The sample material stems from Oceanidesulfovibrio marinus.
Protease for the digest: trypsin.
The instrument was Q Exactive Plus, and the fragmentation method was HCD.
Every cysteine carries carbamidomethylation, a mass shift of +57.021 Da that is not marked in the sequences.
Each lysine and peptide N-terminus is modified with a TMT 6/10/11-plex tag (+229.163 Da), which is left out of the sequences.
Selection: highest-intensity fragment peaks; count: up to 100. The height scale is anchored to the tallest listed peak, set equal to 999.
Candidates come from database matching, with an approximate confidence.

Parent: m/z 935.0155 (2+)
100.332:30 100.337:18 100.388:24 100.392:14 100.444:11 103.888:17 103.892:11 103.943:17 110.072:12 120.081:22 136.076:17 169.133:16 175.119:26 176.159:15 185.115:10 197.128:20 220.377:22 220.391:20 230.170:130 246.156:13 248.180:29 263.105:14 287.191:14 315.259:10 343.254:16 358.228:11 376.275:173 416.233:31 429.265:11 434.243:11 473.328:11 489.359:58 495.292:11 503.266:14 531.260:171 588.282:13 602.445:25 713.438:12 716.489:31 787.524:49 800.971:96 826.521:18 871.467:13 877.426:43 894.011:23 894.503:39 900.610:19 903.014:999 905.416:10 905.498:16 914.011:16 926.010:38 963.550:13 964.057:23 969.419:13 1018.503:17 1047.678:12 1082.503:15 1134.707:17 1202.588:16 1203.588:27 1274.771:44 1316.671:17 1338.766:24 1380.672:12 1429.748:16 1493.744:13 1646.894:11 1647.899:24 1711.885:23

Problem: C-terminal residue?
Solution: Residue: lysine (K).

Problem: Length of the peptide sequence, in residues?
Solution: Peptide length = 13 residues.

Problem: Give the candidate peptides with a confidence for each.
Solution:
#1 GEDGM(+15.99)SFIANLLK [0.99]

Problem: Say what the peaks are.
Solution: 376.275 [y1], 489.359 [y2], 602.445 [y3], 716.489 [y4], 787.524 [y5], 900.610 [y6], 1047.678 [y7], 1134.707 [y8], 1338.766 [y10], 287.191 [b1], 416.233 [b2], 531.260 [b3], 588.282 [b4], 969.419 [b7], 1082.503 [b8], 1380.672 [b11], 1493.744 [b12], 1274.771 [y10-64], 905.416 [b7-64], 1018.503 [b8-64], 1203.588 [b10-64], 1316.671 [b11-64], 1429.748 [b12-64], 503.266 [a3], 903.014 [precursor-64^2+], 926.010 [precursor-18^2+], 120.081 [imm. F], 230.170 [intact tag]

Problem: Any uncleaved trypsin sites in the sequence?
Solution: No site was missed.